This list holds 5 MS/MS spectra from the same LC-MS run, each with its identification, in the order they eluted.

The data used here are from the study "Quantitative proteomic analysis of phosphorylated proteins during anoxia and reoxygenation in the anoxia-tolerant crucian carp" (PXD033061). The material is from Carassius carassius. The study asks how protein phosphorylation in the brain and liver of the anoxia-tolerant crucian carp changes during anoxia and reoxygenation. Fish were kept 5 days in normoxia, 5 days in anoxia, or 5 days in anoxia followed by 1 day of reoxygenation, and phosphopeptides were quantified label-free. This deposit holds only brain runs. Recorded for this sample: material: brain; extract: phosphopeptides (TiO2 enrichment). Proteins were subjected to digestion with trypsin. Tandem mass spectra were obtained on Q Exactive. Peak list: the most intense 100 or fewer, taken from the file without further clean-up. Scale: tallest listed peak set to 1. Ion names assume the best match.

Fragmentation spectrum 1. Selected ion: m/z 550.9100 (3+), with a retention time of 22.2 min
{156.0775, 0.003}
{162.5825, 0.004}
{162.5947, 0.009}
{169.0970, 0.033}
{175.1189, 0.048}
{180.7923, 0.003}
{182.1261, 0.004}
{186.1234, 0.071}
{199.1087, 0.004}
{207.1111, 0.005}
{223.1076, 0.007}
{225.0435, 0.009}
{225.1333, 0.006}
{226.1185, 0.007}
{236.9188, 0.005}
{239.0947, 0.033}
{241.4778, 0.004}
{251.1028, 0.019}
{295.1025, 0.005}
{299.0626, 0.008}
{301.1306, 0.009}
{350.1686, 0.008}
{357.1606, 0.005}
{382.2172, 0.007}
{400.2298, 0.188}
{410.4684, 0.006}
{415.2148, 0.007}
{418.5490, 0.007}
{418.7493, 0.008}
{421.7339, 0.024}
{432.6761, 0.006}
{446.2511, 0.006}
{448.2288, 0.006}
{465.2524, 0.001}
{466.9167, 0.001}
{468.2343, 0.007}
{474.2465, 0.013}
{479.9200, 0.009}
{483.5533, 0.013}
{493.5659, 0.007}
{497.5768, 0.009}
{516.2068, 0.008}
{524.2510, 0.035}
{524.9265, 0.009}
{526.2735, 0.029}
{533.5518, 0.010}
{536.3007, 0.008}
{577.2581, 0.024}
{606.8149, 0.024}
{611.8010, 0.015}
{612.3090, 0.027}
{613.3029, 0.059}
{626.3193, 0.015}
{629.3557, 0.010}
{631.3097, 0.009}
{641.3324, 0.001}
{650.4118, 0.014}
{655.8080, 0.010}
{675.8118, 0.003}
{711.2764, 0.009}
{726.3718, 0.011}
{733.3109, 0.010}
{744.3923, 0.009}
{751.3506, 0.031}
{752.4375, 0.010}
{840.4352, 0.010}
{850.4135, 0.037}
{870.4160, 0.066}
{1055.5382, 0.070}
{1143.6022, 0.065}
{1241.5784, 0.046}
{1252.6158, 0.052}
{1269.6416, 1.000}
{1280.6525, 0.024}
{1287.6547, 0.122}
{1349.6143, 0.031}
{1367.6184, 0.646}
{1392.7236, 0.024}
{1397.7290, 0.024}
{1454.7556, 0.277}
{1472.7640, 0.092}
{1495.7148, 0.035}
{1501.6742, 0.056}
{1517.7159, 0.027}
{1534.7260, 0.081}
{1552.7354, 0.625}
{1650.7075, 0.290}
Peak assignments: 175.1189 y1 +R | 400.2298 y3 +PQ | 711.2764 y6 +SGS[+79.9663] | 1241.5784 y11 | 733.3109 y13^2 +GS[+79.9663] | 186.1234 b2 +GK | 357.1606 b6^2 | 382.2172 y3-H2O | 526.2735 y5-H3PO4 | 613.3029 y6-H3PO4 | 432.6761 y8-NH3^2 | 840.4352 y9-H3PO4 | 1143.6022 y11-H3PO4 | 655.8080 y12-H3PO4^2 | 1367.6184 y13-H3PO4 | 1495.7148 y14-H3PO4 | 169.0970 b2-NH3 | 225.1333 b3-H2O | 226.1185 b3-NH3 | 421.7339 b9-H3PO4^2 | 465.2524 b10-H3PO4^2 | 577.2581 b12-H3PO4^2 | 1650.7075 precursor
Assignment: GKGS[+79.9663]FRGGLSGS[+79.9663]PQR
Confidence: 0.85
Competing matches: GKGS[+79.9663]FRGGLS[+79.9663]GSPQR (prob. 0.10)
Order not fixed by the main ion series: G1-K2, G3-S4, F5-R6, G7-L9, S10-S12, P13-Q14

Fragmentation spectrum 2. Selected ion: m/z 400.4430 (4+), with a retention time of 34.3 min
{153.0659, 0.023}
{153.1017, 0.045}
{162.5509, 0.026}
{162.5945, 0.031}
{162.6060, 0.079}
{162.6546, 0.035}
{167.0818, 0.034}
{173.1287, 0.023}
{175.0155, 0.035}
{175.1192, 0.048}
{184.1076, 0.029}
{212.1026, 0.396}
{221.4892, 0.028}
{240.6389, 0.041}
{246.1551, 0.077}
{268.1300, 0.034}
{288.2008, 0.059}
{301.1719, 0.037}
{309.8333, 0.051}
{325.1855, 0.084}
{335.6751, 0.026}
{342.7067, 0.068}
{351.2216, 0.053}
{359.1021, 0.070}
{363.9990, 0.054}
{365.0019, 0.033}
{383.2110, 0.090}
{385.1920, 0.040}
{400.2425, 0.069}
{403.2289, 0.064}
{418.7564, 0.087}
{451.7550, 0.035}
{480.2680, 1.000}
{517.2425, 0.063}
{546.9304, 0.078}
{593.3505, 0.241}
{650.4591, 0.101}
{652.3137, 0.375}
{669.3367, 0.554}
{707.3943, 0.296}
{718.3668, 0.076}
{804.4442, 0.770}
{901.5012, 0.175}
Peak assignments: 175.1192 y1 +R | 246.1551 y2 +A | 383.2110 y3 +H | 480.2680 y4 +P | 240.6389 y4^2 | 593.3505 y5 +L | 707.3943 y6 +N | 804.4442 y7 +P | 901.5012 y8 +P | 301.1719 y8^3 | 517.2425 b4 | 385.1920 b3-NH3 | 184.1076 int. PN-CO | 212.1026 int. PN | 325.1855 int. PNL
Assignment: KLC[+57.0215]DT[+79.9663]PPNLPHAR
Confidence: 0.99
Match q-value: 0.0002 | Order not fixed by the main ion series: K1-D4

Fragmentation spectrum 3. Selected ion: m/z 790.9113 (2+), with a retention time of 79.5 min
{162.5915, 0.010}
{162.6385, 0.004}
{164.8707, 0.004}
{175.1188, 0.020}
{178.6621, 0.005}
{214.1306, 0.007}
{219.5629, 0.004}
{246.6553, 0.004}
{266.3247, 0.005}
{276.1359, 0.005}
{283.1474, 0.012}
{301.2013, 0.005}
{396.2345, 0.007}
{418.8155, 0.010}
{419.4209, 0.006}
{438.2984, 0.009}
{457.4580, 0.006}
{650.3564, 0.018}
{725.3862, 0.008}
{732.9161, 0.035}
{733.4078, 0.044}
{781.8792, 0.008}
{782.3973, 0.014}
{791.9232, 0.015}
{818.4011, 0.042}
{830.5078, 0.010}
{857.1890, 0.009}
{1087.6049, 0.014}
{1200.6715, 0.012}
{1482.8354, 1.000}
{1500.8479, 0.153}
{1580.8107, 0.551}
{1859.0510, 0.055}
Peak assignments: 175.1188 y1 +R | 830.5078 y7 | 1087.6049 y9 +QE | 1200.6715 y10 +I | 214.1306 b2 +RG | 283.1474 b3-H3PO4 | 396.2345 b4-H3PO4 | 782.3973 precursor-NH3^2 | 1580.8107 precursor
Assignment: RGS[+79.9663]IQELSTIQIR
Confidence: 0.90
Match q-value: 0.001 | Order not fixed by the main ion series: R1-G2, Q5-E6, L7-I12

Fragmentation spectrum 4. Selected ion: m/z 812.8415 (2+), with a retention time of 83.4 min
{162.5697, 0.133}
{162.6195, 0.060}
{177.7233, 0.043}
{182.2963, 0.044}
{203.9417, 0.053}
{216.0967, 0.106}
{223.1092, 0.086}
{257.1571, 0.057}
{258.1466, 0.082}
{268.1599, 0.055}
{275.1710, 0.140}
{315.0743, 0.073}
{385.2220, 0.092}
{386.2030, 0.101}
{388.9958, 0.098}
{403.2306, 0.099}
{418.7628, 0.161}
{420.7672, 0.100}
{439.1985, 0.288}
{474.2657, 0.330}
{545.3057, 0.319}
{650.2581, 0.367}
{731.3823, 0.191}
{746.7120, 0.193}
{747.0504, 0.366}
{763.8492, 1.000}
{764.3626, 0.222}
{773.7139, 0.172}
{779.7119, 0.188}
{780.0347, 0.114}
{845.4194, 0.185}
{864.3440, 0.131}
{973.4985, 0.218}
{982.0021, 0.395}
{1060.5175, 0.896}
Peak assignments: 275.1710 y2 +QK | 403.2306 y3 +Q | 474.2657 y4 +A | 545.3057 y5 +A | 731.3823 y6 +W | 845.4194 y7 +N | 973.4985 y8 +Q | 1060.5175 y9 +S | 315.0743 b2 +S[+79.9663]F | 258.1466 y2-NH3 | 385.2220 y3-H2O | 386.2030 y3-NH3 | 763.8492 precursor-H3PO4^2 | 216.0967 int. SQ
Assignment: S[+79.9663]FSYSQNWAAQQK
Confidence: 0.85
Competing matches: SFS[+79.9663]YSQNWAAQQK (prob. 0.15)
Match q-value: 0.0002 | Order not fixed by the main ion series: S1-F2, S3-Y4, Q12-K13

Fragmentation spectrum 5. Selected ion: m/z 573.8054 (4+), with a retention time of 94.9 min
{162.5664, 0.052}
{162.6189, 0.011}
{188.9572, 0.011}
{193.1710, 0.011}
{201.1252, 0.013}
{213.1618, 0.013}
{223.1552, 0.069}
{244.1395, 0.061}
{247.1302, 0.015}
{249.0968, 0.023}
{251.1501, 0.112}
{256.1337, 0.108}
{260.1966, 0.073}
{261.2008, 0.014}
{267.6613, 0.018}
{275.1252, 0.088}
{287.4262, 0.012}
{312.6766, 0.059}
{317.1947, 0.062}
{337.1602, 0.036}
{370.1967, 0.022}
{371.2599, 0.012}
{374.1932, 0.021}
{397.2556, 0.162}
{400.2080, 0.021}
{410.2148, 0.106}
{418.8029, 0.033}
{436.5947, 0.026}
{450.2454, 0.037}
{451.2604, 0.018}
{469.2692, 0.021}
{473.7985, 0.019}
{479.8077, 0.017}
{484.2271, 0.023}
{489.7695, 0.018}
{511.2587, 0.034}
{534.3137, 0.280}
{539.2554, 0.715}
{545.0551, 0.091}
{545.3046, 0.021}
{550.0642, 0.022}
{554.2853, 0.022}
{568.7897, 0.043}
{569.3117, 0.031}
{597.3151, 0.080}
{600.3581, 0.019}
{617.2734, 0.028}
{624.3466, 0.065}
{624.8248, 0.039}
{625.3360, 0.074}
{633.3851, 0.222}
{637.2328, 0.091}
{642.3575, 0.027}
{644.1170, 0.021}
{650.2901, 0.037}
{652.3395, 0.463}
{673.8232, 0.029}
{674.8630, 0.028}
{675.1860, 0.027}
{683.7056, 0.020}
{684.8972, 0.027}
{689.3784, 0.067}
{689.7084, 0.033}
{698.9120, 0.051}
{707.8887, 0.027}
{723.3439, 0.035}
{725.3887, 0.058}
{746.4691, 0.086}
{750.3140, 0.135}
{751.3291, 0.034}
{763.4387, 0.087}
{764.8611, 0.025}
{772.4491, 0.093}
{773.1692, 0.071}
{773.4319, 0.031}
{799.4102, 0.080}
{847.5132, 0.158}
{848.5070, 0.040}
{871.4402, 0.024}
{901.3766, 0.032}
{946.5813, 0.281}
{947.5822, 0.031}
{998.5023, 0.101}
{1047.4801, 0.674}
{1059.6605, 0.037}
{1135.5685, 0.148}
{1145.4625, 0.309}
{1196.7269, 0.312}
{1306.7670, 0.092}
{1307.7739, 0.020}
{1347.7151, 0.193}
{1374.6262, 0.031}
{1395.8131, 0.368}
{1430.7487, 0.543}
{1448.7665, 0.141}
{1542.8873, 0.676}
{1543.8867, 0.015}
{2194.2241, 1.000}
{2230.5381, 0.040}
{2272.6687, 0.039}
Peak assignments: 260.1966 y2 +IK | 397.2556 y3 +H | 534.3137 y4 +H | 267.6613 y4^2 | 633.3851 y5 +V | 317.1947 y5^2 | 746.4691 y6 +I | 847.5132 y7 +T | 946.5813 y8 +V | 473.7985 y8^2 | 1059.6605 y9 +I | 1196.7269 y10 +H | 1395.8131 y12 +AQ | 1542.8873 y13 +F | 244.1395 b2 +RS | 637.2328 b5 +PS[+79.9663]E | 750.3140 b6 +L | 617.2734 b10^2 | 673.8232 b11^2 +I | 723.3439 b12^2 +V | 1306.7670 y11-H2O | 763.4387 y13-NH3^2 | 410.2148 b4-H3PO4 | 539.2554 b5-H3PO4 | 652.3395 b6-H3PO4 | 799.4102 b7-H3PO4 | 400.2080 b7-H3PO4^2 | 998.5023 b9-H3PO4 | 1135.5685 b10-H3PO4 | 624.8248 b11-H3PO4^2 | 1347.7151 b12-H3PO4 | 1448.7665 b13-H3PO4 | 764.8611 b13-H2O^2 | 871.4402 b15-NH3^2 | 201.1252 int. VT | 223.1552 int. HI-CO | 247.1302 int. HH-CO | 251.1501 int. HI | 275.1252 int. HH | 337.1602 int. AQH | 374.1932 int. VHH | 450.2454 int. AQHI | 484.2271 int. FAQH | 261.2008 y2 iso1 | 947.5822 y8 iso1 | 1307.7739 y11-H2O iso1 | 1543.8867 y13 iso1
Assignment: RSPS[+79.9663]ELFAQHIVTIVHHIK
Confidence: 0.85
Competing matches: RS[+79.9663]PSELFAQHIVTIVHHIK (prob. 0.10)
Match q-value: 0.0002 | Order not fixed by the main ion series: R1-S2, P3-E5, A8-Q9, I18-K19